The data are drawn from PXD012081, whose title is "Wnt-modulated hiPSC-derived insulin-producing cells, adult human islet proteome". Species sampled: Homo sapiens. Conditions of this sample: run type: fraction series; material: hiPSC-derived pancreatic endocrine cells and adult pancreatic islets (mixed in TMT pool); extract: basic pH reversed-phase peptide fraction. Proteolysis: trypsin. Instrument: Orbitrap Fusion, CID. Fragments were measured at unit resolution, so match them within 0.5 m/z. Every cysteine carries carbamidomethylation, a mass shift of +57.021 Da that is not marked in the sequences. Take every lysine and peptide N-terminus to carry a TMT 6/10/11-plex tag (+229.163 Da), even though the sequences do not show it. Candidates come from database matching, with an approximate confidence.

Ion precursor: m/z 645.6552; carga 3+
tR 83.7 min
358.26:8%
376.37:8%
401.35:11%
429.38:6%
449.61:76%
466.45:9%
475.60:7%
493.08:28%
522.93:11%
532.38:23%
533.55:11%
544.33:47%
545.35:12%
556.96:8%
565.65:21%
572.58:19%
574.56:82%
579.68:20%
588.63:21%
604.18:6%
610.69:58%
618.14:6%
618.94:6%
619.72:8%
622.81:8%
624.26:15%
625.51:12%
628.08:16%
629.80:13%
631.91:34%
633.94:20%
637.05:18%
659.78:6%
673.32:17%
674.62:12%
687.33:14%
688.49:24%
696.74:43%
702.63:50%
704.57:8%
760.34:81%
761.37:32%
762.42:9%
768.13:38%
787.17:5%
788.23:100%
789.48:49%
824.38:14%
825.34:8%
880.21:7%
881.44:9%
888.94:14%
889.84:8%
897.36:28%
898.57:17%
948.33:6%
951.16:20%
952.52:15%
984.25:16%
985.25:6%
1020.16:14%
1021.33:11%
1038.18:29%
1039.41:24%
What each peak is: 532.38: y4 | 760.34: y6 | 897.36: y7 | 449.61: y7++ | 984.25: y8 | 493.08: y8++ | 574.56: y9++ | 631.91: y10++ | 696.74: y11++ | 789.48: y13++ | 358.26: b1 | 429.38: b2 | 544.33: b3 | 673.32: b4 | 788.23: b5 | 951.16: b6 | 1038.18: b7 | 588.63: b8++ | 702.63: b10++ | 768.13: b11++ | 824.38: b12++ | 622.81: y10-H2O++ | 401.35: y3 or a2 | 533.55: y4 13C | 545.35: b3 13C | 761.37: y6 13C | 985.25: y8 13C
Sequences that fit: {"QADEDYSHDLMLLR": "confident, 99%"}
Elemental formula: C80[13C]4H132N21[15N]O28S | Calculated monoisotopic mass: 1933.9407 Da | Precursor mass error: +1.6 ppm | Matched intensity: 64% | From protein: Kallikrein-1 (KLK1, P06870) | Position in protein: 112-125 | Observed mass: 1933.944 Da